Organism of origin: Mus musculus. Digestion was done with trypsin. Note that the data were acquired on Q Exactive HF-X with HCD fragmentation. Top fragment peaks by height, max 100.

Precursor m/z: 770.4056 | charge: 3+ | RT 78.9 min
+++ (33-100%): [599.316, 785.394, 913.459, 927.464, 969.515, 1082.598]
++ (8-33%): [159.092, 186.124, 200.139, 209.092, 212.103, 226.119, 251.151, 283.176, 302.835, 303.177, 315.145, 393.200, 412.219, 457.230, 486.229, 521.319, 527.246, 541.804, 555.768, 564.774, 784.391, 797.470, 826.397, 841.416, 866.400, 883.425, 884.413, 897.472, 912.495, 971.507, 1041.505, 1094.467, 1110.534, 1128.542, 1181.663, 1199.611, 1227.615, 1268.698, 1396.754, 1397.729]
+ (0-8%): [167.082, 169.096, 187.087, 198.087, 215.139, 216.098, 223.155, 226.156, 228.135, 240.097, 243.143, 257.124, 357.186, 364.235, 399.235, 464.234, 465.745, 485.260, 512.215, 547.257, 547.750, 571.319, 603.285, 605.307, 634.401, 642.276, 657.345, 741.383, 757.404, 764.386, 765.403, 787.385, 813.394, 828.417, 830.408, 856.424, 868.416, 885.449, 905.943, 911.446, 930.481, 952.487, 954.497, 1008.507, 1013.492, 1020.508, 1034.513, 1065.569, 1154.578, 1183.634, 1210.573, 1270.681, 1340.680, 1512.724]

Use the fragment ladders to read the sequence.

The 3+ precursor at m/z 770.4056 corresponds to a neutral mass of 2308.195 Da.

Series: y; read from: C-terminus; start: water plus a proton (19.018):
y ion 521.319: +502.301 = a gap of unknown composition
y ion 634.401: +113.082 = L/I
y ion 797.470: +163.069 = Y
y ion 912.495: +115.025 = D
y ion 969.515: +57.020 = G
y ion 1082.598: +113.083 = L/I
y ion 1181.663: +99.065 = V
y ion 1268.698: +87.035 = S
y ion 1396.754: +128.056 = Q
Interval from the last y ion to the full peptide (MH+): 912.45 = a gap of unknown composition

Take a proton (1.007) as the start and read the b series from the N-terminus:
b ion 357.186: +356.179 = a gap of unknown composition
b ion 486.229: +129.043 = E
b ion 599.316: +113.087 = L/I
b ion 785.394: +186.078 = W
b ion 913.459: +128.065 = Q
b ion 1041.505: +128.046 = Q
b ion 1128.542: +87.037 = S
b ion 1227.615: +99.073 = V
b ion 1340.680: +113.065 = L/I
b ion 1512.724: +172.044 = tentatively D + G, order unknown

These singly charged ions give only part of the sequence: [356.179]ELWQQSVLGDYL[502.301]. L is written for L/I.

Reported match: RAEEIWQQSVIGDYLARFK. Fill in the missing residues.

356.179 Da is RAE, whose residues add up to 356.181.
502.301 Da is ARFK, whose residues add up to 502.302.
Total: 2308.196 Da calculated, 2308.195 Da from the precursor.

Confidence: 0.99
Assigned peaks:
159.09 → immonium W
198.09 → int(QS-H2O)
216.10 → int(QS)
257.12 → int(QQ)
315.15 → int(WQ)
357.19 → b3
393.20 → b6 2+
399.24 → y6 2+
457.23 → b7 2+
485.26 → y8 2+
486.23 → b4
521.32 → y4
541.80 → y9 2+
555.77 → b9-H2O 2+
564.77 → b9 2+
571.32 → a5
599.32 → b5
605.31 → b10-H2O 2+
634.40 → y5
785.39 → b6
797.47 → y6
912.50 → y7
913.46 → b7
952.49 → y8-NH3
969.52 → y8
1008.51 → b17 2+
1041.51 → b8
1065.57 → y9-NH3
1082.60 → y9
1110.53 → b9-H2O
1128.54 → b9
1181.66 → y10
1199.61 → a10
1210.57 → b10-NH3
1227.62 → b10
1268.70 → y11
1340.68 → b11
1396.75 → y12
1397.73 → b12
1512.72 → b13